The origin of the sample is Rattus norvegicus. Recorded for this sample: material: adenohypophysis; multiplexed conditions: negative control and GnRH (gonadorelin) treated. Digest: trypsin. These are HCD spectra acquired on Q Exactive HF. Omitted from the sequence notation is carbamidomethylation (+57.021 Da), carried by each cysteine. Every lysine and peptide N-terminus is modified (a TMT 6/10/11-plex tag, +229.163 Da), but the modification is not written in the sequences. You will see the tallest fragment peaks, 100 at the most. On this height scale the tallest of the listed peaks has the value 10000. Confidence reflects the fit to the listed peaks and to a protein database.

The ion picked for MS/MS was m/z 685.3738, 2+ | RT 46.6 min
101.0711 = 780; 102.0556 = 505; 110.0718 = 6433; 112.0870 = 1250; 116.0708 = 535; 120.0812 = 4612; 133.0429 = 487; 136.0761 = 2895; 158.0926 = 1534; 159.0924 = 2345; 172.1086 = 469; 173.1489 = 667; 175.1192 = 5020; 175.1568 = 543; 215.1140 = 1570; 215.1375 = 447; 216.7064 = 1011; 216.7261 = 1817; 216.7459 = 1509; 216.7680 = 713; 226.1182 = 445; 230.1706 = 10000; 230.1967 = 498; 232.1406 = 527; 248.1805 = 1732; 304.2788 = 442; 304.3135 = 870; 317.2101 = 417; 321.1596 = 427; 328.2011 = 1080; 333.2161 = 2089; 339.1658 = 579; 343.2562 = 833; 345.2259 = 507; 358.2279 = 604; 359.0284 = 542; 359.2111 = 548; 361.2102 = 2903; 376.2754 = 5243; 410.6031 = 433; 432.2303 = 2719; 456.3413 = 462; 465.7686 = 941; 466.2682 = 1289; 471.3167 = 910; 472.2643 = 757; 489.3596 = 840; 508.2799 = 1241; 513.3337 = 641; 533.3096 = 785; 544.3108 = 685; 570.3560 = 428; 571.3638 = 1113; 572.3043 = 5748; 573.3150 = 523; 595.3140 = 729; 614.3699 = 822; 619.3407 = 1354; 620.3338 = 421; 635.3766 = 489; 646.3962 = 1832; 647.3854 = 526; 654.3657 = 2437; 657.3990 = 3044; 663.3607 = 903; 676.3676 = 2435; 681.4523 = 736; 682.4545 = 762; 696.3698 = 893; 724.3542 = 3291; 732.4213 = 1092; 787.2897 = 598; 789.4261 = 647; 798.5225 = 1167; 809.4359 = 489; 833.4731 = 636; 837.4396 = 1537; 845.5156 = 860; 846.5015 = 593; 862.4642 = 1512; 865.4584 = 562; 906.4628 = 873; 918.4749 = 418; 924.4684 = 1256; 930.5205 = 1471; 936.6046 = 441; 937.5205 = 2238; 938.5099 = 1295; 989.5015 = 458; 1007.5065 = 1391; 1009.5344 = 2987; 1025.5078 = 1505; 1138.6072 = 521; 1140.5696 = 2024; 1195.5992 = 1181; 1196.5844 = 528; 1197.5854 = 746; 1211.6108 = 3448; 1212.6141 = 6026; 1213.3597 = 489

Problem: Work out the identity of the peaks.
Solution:
* 175.1192 = y1 +R
* 232.1406 = y2 +G
* 345.2259 = y3 +L
* 533.3096 = y5 +ST
* 646.3962 = y6 +L
* 862.4642 = y8 +SE
* 1009.5344 = y9 +F
* 361.2102 = b1 +M
* 508.2799 = b2 +F
* 595.3140 = b3 +S
* 724.3542 = b4 +E
* 837.4396 = b5 +L
* 924.4684 = b6 +S
* 1025.5078 = b7 +T
* 1138.6072 = b8 +L
* 158.0926 = y1-17
* 215.1140 = y2-17
* 328.2011 = y3-17
* 906.4628 = b6-18
* 1007.5065 = b7-18
* 333.2161 = a1
* 676.3676 = precursor-18^2
* 102.0556 = Imm-E
* 112.0870 = Imm-R-17
* 120.0812 = Imm-F
* 230.1706 = tag ion

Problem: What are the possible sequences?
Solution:
- MFSELSTLGR - 99%